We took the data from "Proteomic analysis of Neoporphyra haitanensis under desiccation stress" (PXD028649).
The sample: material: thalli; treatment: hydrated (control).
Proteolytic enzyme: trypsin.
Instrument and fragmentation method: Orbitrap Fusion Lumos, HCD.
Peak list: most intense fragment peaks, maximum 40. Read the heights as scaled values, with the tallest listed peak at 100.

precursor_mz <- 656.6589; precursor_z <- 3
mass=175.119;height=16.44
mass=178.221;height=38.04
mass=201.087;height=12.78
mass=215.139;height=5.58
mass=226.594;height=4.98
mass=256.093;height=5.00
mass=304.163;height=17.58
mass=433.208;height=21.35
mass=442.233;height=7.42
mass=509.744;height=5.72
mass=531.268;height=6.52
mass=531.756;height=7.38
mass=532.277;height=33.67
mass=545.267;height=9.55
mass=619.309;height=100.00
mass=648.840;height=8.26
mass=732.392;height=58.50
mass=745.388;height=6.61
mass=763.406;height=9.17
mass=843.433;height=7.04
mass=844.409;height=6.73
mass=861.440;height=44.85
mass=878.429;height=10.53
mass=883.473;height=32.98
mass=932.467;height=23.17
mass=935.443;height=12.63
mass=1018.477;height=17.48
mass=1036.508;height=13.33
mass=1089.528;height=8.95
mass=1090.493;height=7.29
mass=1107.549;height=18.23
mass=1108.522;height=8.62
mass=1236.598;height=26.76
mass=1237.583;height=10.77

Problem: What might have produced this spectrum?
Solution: KVAAETYDGTAELSVEER
Certainty: very strong, 99%

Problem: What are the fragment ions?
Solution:
y1+ 175.12
internal-AE 201.09
y2+ 304.16
y3+ 433.21
b10-H2O++ 509.74
y4+ 532.28
b11-H2O++ 545.27
y5+ 619.31
y6+ 732.39
b7-H2O+ 745.39
b7+ 763.41
y7-H2O+ 843.43
y7-NH3+ 844.41
y7+ 861.44
b8+ 878.43
y8+ 932.47
b9+ 935.44
b10-H2O+ 1018.48
b10+ 1036.51
b11-H2O+ 1089.53
b11-NH3+ 1090.49
b11+ 1107.55
b12+ 1236.60

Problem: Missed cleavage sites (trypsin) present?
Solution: 1, located after K1.